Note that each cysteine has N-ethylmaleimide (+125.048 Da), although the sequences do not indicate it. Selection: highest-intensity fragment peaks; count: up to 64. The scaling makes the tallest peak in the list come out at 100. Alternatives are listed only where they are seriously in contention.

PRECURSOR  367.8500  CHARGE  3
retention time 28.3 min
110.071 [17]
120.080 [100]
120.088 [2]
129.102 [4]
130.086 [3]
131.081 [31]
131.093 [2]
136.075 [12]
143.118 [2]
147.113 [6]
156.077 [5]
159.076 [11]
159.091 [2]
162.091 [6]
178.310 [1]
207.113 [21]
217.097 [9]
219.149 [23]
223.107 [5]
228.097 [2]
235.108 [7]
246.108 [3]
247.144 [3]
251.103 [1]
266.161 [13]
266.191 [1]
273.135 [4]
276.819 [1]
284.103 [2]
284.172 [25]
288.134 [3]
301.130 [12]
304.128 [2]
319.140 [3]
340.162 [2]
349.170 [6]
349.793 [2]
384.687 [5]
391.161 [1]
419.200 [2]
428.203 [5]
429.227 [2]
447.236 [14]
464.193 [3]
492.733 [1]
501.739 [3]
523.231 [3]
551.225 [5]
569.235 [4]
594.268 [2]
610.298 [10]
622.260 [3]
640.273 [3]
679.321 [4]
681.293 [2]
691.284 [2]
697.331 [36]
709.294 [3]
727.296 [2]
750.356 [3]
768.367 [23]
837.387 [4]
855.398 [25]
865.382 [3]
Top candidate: VFSASYYHK, probability 0.99
Mods: none
Molecular formula: C53H72N12O14
Monoisotopic mass: 1100.5291 Da
Explained intensity: 88%
Backbone bonds with an ion: 8 of 8
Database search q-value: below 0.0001
Neutral mass: 1100.528 Da
Assignments:
| m/z | ion |
|---|---|
| 147.11 | y1 +K |
| 284.17 | y2 +H |
| 447.24 | y3 +Y |
| 610.30 | y4 +Y |
| 697.33 | y5 +S |
| 349.17 | y5 2+ |
| 768.37 | y6 +A |
| 384.69 | y6 2+ |
| 855.40 | y7 +S |
| 428.20 | y7 2+ |
| 501.74 | y8 2+ +F |
| 247.14 | b2 +VF |
| 129.10 | y1-H2O |
| 130.09 | y1-NH3 |
| 266.16 | y2-H2O |
| 429.23 | y3-H2O |
| 679.32 | y5-H2O |
| 340.16 | y5-H2O 2+ |
| 750.36 | y6-H2O |
| 837.39 | y7-H2O |
| 419.20 | y7-H2O 2+ |
| 492.73 | y8-H2O 2+ |
| 219.15 | a2 |
| 131.08 | internal SA-CO |
| 159.08 | internal SA |
| 207.11 | internal FS-CO |
| 217.10 | internal FS-H2O |
| 223.11 | internal SY-CO |
| 228.10 | internal SAS-H2O |
| 235.11 | internal FS |
| 246.11 | internal SAS |
| 251.10 | internal SY |
| 273.14 | internal YH-CO |
| 301.13 | internal YH |
| 464.19 | internal YYH |
| 551.23 | internal SYYH |
| 110.07 | imm(H) |
| 120.08 | imm(F) |
| 136.08 | imm(Y) |

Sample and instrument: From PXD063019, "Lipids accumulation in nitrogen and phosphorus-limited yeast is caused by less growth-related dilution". Species in the dataset: Yarrowia lipolytica and Rhodotorula toruloides. Conditions of this sample: strain: IFO0880; material: cells; method: label-free data-dependent acquisition, Orbitrap Fusion Lumos. Protease: trypsin. Fragmentation technique: HCD.